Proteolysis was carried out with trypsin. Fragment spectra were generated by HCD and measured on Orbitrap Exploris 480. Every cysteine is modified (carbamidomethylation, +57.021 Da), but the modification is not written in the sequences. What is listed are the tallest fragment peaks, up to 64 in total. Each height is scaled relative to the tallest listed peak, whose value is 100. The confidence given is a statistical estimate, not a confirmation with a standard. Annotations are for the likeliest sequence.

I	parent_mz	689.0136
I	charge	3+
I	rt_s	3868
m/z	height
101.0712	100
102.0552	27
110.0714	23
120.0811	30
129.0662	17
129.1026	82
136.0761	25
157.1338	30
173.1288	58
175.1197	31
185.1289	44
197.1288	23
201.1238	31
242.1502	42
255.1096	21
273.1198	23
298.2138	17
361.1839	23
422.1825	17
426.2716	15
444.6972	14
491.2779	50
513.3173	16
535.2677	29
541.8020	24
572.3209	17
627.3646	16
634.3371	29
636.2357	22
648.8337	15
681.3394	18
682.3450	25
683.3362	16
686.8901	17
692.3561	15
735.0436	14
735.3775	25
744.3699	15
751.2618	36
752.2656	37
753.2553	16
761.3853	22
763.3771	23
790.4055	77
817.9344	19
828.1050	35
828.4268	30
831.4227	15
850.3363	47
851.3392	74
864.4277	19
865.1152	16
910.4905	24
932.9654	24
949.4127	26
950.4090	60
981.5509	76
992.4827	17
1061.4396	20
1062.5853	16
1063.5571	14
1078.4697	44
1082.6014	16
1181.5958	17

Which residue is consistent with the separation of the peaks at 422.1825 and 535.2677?
The separation is 113.0852, consistent with leucine or isoleucine (L/I) at residue mass 113.0841.

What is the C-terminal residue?
R (arginine).

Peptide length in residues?
19 amino acid residues.

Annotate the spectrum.
175.1197,y(1)
422.1825,y(3)
535.2677,y(4)
634.3371,y(5)
763.3771,y(6)
864.4277,y(7)
992.4827,y(9)
932.9654,y(17) 2+
201.1238,b(2)
831.4227,b(8)
173.1288,a(2)
683.3362,p-NH3 3+
102.0552,imm E

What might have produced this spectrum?
SLTADNKTLEGATEVICSR - 99%
Probable second peptide in the scan: GSQISSNNFGKFYEITPEKNPQLR/4 at m/z 689.35, with b(3) 273.1198, y(4) 513.3173, y(8) 981.5509, y(9) 1082.6014